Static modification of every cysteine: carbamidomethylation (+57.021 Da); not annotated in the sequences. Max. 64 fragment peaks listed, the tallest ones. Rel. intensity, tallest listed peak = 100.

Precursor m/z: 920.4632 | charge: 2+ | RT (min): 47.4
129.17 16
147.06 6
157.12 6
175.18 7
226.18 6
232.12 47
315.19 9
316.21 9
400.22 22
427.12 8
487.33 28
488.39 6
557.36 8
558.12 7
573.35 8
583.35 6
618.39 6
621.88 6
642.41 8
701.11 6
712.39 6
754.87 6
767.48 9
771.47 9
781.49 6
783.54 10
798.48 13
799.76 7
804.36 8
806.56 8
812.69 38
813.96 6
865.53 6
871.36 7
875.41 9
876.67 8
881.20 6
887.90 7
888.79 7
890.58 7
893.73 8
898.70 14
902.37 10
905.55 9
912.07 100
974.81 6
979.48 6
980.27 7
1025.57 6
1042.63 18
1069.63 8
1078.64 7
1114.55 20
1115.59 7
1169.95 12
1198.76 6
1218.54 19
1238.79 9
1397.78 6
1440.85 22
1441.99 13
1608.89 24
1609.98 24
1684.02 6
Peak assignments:
175.18 → y1
232.12 → y2
798.48 → y8
1069.63 → y11
1198.76 → y12
1440.85 → y14
1684.02 → y16
400.22 → b3
642.41 → b5
771.47 → b6
1042.63 → b9
1238.79 → b11
1608.89 → b15
157.12 → y1-H2O
781.49 → y8-NH3
1025.57 → b9-NH3
129.17 → a1
1441.99 → y14 M+1
1609.98 → b15 M+1
Possible peptides: {"RQDLEESLAPVTGPDGR": "secure"}
PTMs: none; Calculated mass: 1838.9123 Da; Precursor mass error: -0.2 ppm; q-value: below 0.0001; Neutral mass: 1838.912 Da

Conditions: This sample is of Toxoplasma gondii origin. Digestion of the proteins employed trypsin. Instrument: Orbitrap Eclipse. Fragment masses are of low resolution, good to about 0.5 m/z.